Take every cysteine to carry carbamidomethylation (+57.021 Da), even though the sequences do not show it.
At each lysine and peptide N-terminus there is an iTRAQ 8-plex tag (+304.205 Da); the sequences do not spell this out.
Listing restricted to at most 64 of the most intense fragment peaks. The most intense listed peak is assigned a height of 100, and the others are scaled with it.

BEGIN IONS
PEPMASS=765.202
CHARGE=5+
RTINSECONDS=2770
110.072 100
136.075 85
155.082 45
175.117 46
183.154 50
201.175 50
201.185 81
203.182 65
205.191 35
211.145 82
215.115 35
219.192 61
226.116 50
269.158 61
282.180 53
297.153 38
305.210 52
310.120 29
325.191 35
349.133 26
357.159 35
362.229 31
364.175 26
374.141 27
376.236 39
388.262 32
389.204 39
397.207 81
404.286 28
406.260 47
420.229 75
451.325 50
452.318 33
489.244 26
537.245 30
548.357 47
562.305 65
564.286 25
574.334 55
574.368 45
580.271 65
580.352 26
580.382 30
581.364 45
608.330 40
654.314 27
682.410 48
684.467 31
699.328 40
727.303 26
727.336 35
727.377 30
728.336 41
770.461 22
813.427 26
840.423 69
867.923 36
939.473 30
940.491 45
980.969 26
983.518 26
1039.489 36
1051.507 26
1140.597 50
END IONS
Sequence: DCFIVYQGHHGDVGAPIADVILPGAAYTEK (confidence 60%)
Fragment assignments: y1 = 451.325, y2 = 580.352, b2 = 580.271, b3 = 727.336, b4 = 840.423, b15^2+ = 980.969, b15^3+ = 654.314, y8-NH3^2+ = 562.305, int. API = 282.180, int. PIAD = 397.207, imm(H) = 110.072, imm(Y) = 136.075, tag ion = 305.210

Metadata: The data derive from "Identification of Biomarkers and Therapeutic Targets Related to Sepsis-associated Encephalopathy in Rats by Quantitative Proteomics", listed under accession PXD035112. The material is from Rattus norvegicus. Sample details: strain: Sprague-Dawley; material: whole brain tissue; time: 24 h after surgery; mixed groups: cecal ligation and puncture sepsis and sham surgery. The sample was digested using trypsin. Instrument: TripleTOF 5600.